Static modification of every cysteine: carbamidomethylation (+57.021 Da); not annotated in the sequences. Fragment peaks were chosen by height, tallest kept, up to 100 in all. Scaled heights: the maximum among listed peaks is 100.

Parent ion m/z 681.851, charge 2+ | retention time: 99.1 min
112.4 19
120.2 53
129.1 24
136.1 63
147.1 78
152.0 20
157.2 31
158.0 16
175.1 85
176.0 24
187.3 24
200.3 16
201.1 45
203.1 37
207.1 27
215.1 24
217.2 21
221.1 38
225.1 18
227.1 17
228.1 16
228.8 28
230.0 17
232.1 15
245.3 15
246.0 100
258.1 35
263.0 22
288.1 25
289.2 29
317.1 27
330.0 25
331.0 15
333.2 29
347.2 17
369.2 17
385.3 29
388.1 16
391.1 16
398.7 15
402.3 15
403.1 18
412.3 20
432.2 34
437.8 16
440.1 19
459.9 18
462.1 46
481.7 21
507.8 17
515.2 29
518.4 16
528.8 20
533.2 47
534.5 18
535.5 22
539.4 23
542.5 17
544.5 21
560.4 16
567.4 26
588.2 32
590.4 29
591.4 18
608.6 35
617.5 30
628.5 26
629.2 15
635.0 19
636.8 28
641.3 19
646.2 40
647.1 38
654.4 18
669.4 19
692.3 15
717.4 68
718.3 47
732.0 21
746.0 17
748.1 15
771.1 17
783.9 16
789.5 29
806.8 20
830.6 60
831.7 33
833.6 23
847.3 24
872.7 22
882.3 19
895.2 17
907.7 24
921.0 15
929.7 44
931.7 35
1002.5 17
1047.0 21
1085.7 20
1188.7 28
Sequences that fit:
* [Carbamyl]-MAADTLALADSLK 0.80
Neutral mass: 1361.687 Da
Annotation:
347.2  y3
462.1  y4
717.4  y7
830.6  y8
931.7  y9
1188.7  y12
175.1  b1
246.0  b2
317.1  b3
432.2  b4
129.1  y1-H2O
289.2  a3
147.1  y1 or a1
515.2  b5-H2O or y5-H2O
533.2  b5 or y5
646.2  y6 or b6
831.7  y8 M+1

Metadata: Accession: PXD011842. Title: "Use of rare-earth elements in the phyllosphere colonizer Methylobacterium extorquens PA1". The sample is from Methylorubrum extorquens PA1. The sample: strain: PA1; material: bacterial cells. Digestion of the proteins employed trypsin. Instrument used: Orbitrap Fusion. Fragmentation used: HCD. Low-resolution MS/MS; allow 0.5 m/z on fragment masses.